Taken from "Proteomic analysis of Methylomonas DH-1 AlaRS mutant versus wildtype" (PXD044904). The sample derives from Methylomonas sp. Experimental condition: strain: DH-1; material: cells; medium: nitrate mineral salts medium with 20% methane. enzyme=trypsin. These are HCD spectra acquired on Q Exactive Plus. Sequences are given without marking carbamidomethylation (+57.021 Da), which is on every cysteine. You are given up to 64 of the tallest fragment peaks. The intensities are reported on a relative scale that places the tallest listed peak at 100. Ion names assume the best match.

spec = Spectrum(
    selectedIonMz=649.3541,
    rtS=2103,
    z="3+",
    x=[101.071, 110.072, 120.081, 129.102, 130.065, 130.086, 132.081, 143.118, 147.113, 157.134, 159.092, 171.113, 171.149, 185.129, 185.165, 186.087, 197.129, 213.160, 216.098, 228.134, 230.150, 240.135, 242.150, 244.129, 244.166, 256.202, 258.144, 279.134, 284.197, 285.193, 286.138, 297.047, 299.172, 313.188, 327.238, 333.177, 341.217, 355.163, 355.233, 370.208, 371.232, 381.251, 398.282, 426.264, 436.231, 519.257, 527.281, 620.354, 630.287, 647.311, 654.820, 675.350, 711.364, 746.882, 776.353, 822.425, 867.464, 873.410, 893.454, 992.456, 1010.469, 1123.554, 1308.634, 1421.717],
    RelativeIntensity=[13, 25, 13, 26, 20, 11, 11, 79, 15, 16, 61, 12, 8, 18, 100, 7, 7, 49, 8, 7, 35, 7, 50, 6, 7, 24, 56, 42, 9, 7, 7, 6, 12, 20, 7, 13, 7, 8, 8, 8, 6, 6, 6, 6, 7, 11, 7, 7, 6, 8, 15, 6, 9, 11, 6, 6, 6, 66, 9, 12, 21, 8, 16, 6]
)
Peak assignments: 147.113 -> y1 +K | 333.177 -> y3 +GE | 519.257 -> y4 +W | 647.311 -> y5 +Q | 776.353 -> y6 +E | 873.410 -> y7 +P | 1010.469 -> y8 +H | 1123.554 -> y9 +I | 1308.634 -> y11 +GQ | 654.820 -> y11++ | 1421.717 -> y12 +L | 711.364 -> y12++ | 746.882 -> y13++ +A | 213.160 -> b2 +VL | 284.197 -> b3 +A | 341.217 -> b4 +G | 129.102 -> y1-H2O | 130.086 -> y1-NH3 | 258.144 -> y2-H2O | 630.287 -> y5-NH3 | 992.456 -> y8-H2O | 185.165 -> a2 | 256.202 -> a3 | 143.118 -> internal-GL-CO | 157.134 -> internal-LA-CO | 171.113 -> internal-GL | 185.129 -> internal-LA | 186.087 -> internal-GQ | 242.150 -> internal-QI | 299.172 -> internal-LGQ | 313.188 -> internal-AGLA | 355.163 -> internal-PEQ | 355.233 -> internal-LAGL | 370.208 -> internal-ALGQ | 436.231 -> internal-GQIH | 101.071 -> immonium Q | 110.072 -> immonium H | 159.092 -> immonium W
Putative IDs:
  VLAGLALGQIHPEQWGEK	secure, 99%
PTMs: none
Molecular formula: C89H140N24O25
Matched intensity: 76%
Cleavages seen: 14 of 17
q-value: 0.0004
Source protein: Phenylalanine--tRNA ligase beta subunit (pheT, A0A177N5A2)
Location: 588-605
Residues whose order the peaks leave open: V1-L2, G8-Q9, G16-E17